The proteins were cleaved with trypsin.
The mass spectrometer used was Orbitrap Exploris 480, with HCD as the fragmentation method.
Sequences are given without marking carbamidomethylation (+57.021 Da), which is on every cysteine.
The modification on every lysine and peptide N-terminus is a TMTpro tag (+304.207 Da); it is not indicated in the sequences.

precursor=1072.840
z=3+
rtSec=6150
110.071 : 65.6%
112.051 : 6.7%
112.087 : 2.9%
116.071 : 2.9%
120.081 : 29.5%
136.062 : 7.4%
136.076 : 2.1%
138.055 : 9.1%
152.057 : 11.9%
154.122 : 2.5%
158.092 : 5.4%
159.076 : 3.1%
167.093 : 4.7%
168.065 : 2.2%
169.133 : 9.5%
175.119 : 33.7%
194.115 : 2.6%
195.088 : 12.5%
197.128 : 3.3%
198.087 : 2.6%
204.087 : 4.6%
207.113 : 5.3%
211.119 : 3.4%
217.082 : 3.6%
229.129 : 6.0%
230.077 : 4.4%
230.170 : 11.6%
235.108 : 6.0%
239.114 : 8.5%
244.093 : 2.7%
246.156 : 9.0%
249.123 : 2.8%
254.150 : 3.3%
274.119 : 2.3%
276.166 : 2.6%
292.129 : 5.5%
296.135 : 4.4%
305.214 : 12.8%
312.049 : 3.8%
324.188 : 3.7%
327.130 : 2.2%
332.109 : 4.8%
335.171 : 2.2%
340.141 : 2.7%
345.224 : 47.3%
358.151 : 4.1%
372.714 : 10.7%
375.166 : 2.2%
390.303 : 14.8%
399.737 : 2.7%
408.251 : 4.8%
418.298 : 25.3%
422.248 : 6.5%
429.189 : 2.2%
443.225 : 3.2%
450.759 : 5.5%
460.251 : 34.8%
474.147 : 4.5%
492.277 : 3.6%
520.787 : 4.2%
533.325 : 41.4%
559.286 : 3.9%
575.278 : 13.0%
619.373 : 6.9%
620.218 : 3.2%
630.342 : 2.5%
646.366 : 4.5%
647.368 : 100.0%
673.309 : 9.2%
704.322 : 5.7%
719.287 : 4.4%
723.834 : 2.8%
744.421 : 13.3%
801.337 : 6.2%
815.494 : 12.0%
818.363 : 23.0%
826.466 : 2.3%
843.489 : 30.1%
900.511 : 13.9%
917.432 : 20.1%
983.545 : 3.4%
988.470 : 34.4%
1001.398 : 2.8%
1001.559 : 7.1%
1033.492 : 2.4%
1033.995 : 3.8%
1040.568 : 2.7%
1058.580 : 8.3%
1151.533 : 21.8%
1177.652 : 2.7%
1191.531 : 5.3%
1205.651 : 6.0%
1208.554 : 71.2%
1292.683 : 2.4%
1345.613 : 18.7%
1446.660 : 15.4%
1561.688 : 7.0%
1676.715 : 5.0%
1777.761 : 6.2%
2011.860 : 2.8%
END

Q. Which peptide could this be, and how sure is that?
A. IDNPVGTGFSFTDDTHGYAVNEDDVAR (very high, 99%)

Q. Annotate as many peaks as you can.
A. H immonium at 110.071 | R-NH3 immonium at 112.087 | F immonium at 120.081 | Y immonium at 136.076 | y1-NH3 at 158.092 | internal-GT at 159.076 | internal-HG-CO at 167.093 | internal-PV-CO at 169.133 | y1 at 175.119 | internal-HG at 195.088 | internal-PV at 197.128 | internal-FS-CO at 207.113 | internal-TH-CO at 211.119 | internal-TD at 217.082 | y2-NH3 at 229.129 | internal-DN at 230.077 | internal-FS at 235.108 | internal-TH at 239.114 | internal-NE at 244.093 | y2 at 246.156 | internal-FT at 249.123 | internal-PVG at 254.150 | internal-GFS-H2O at 274.119 | internal-GFS at 292.129 | internal-THG at 296.135 | cleaved tag at 305.214 | internal-DNP at 327.130 | internal-TDD at 332.109 | y3 at 345.224 | internal-HGY at 358.151 | a1 at 390.303 | b1 at 418.298 | internal-HGYA at 429.189 | y4-NH3 at 443.225 | y4 at 460.251 | internal-NEDD at 474.147 | b2 at 533.325 | internal-PVGTGF at 559.286 | y5 at 575.278 | a3 at 619.373 | b3-NH3 at 630.342 | b3 at 647.368 | y12^2+ at 673.309 | y6 at 704.322 | y13^2+ at 723.834 | b4 at 744.421 | y7-NH3 at 801.337 | a5 at 815.494 | y7 at 818.363 | b5-NH3 at 826.466 | b5 at 843.489 | b6 at 900.511 | y8 at 917.432 | b7-H2O at 983.545 | y9 at 988.470 | b7 at 1001.559 | b17^2+ at 1033.492 | b17^2+ isotope at 1033.995 | b8-H2O at 1040.568 | b8 at 1058.580 | y10 at 1151.533 | a9 at 1177.652 | y11-NH3 at 1191.531 | b9 at 1205.651 | y11 at 1208.554 | b10 at 1292.683 | y12 at 1345.613 | y13 at 1446.660 | y14 at 1561.688 | y15 at 1676.715 | y16 at 1777.761 | y18 at 2011.860

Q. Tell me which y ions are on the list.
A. y1, y2, y3, y4, y5, y6, y7, y8, y9, y10, y11, y12, y13, y14, y15, y16 and y18.